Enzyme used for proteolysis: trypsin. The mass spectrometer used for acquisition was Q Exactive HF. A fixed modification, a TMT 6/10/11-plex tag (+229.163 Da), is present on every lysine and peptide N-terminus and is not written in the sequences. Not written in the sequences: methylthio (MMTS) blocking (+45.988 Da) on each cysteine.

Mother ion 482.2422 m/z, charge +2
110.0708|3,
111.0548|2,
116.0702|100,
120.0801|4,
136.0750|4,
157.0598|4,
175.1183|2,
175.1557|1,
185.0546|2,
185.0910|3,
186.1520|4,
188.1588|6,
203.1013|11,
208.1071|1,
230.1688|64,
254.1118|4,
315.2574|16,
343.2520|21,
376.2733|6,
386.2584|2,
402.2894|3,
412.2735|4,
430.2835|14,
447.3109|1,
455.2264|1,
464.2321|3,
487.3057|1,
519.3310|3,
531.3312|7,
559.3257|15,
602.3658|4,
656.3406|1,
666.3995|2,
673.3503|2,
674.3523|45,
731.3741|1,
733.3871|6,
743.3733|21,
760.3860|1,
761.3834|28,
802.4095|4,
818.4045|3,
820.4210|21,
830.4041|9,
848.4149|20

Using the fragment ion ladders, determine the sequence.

In neutral form, the 2+ precursor at m/z 482.2422 has a mass of 962.470 Da.

Beginning at a proton (1.007), read the b ions from the N-terminus:
b1 343.2520: +342.2447 = L/I with the terminal +229.16
b2 430.2835: +87.0315 = S
b3 559.3257: +129.0422 = E
b4 674.3523: +115.0266 = D
b5 761.3834: +87.0311 = S
b6 848.4149: +87.0315 = S
Beyond the last b ion, up to the whole peptide (MH+, less water): 97.05 = P

The matched peptide is ISEDSSP, calculated mass 962.476 Da. Note that the steps do not separate L from I.

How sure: very high
Fragment ions: 116.0702: y1+; 230.1688: intact tag; 674.3523: b4+; 761.3834: b5+; 343.2520: b1+; 743.3733: b5-H2O+; 820.4210: a6+; 848.4149: b6+; 315.2574: a1+; 559.3257: b3+; 430.2835: b2+; 203.1013: y2+; 830.4041: b6-H2O+; 531.3312: a3+; 733.3871: a5+; 412.2735: b2-H2O+; 402.2894: a2+; 185.0910: y2-H2O+; 656.3406: b4-H2O+